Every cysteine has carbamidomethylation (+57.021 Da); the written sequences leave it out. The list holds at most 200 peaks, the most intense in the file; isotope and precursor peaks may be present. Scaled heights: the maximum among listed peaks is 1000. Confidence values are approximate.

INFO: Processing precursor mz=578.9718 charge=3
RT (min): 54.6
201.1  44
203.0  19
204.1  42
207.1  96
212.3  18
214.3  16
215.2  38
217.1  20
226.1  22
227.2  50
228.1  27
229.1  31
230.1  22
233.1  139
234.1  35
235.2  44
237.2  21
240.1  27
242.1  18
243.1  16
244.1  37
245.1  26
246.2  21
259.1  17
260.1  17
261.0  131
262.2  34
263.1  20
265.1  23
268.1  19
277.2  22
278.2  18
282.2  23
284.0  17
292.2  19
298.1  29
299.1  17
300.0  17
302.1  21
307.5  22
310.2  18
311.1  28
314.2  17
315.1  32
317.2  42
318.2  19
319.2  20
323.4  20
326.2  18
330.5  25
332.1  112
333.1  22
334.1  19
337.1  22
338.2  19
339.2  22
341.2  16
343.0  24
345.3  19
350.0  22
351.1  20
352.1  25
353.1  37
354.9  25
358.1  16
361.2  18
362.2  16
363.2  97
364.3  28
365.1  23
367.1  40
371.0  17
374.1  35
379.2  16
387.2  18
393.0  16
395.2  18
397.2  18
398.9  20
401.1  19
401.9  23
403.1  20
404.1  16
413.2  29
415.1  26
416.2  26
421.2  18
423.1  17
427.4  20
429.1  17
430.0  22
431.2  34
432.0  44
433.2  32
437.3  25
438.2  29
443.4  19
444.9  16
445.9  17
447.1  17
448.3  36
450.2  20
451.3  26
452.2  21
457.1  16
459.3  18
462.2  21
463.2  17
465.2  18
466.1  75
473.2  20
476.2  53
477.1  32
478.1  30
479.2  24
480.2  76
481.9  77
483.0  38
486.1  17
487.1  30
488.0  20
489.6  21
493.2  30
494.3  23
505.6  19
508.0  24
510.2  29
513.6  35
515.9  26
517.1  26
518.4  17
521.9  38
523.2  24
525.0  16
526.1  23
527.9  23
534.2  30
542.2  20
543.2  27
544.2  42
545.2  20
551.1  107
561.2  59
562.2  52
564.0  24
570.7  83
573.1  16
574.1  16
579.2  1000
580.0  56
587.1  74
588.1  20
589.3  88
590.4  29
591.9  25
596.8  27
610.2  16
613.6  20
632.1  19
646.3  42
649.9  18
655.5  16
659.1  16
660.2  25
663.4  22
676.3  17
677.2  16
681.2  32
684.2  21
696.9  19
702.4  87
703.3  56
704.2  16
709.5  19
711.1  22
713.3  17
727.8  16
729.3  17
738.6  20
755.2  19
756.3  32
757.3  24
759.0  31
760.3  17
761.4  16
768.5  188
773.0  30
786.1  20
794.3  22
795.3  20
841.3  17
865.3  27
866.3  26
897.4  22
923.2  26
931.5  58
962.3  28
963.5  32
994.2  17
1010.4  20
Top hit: MEAVLDNPYILITDK
Assignment confidence: firm
Theoretical neutral mass: 1733.8910 Da
Cleavages seen: 9 of 14
Observed mass: 1733.894 Da
Fragment matches:
mz,ion
363.2,y3
476.2,y4
589.3,y5
702.4,y6
481.9,y8²⁺
261.0,b2
332.1,b3
431.2,b4
544.2,b5
233.1,a2
364.3,y3 M+1
545.2,b5 M+1
590.4,y5 M+1

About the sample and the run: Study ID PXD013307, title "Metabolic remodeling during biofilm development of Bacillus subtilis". Sample from Bacillus subtilis subsp. subtilis NCIB 3610 = ATCC 6051 = DSM 10. The sample: strain: NCIB 3610; material: pellicle biofilm cells; time: 32 h. The peptides come from proteins digested with trypsin. Method used for fragmentation: HCD. Fragment m/z values are accurate only to about 0.5.